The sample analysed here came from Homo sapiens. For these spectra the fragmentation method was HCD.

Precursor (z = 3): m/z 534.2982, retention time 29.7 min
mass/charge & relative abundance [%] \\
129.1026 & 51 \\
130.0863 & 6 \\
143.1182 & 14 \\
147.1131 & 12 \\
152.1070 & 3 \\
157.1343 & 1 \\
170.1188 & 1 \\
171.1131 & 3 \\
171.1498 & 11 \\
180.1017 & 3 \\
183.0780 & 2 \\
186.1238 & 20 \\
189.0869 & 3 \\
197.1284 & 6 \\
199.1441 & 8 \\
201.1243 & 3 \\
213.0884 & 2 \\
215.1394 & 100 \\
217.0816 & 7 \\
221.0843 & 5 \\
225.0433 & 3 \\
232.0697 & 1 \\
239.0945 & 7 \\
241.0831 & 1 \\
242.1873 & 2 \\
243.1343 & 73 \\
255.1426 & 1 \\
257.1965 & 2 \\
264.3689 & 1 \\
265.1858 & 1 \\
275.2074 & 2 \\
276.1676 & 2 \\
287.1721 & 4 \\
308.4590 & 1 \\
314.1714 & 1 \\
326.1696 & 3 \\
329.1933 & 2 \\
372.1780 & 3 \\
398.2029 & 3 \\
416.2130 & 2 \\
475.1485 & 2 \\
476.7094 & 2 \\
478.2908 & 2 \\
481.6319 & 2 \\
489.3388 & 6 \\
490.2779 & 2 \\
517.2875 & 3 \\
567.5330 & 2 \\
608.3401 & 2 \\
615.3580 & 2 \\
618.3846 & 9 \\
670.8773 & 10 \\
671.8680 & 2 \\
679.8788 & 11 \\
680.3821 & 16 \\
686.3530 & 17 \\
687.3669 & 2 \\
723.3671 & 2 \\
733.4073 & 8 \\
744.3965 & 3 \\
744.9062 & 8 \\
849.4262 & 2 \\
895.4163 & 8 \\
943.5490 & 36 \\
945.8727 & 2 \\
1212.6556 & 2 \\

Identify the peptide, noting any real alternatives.
LQ[+0.9840]ETGKPLDETLKK - confident, 99%

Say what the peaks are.
147.1131	y(1)
275.2074	y(2)
489.3388	y(4)
618.3846	y(5)
733.4073	y(6)
943.5490	y(8)
615.3580	y(11)++
679.8788	y(12)++
744.3965	y(13)++
243.1343	b(2)
372.1780	b(3)
129.1026	y(1)-H2O
130.0863	y(1)-NH3
257.1965	y(2)-H2O
670.8773	y(12)-H2O++
215.1394	a(2)
186.1238	GK internal
242.1873	LK internal
287.1721	TGK internal
326.1696	PLD internal
416.2130	ETGK internal
680.3821	y(12)++ isotope

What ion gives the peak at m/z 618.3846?
It is y(5) at m/z 618.3846: the last 5 residues (ETLKK), charge 1+.

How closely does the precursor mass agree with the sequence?
The theoretical value, m/z 534.2979, yields a relative error of +0.5 ppm.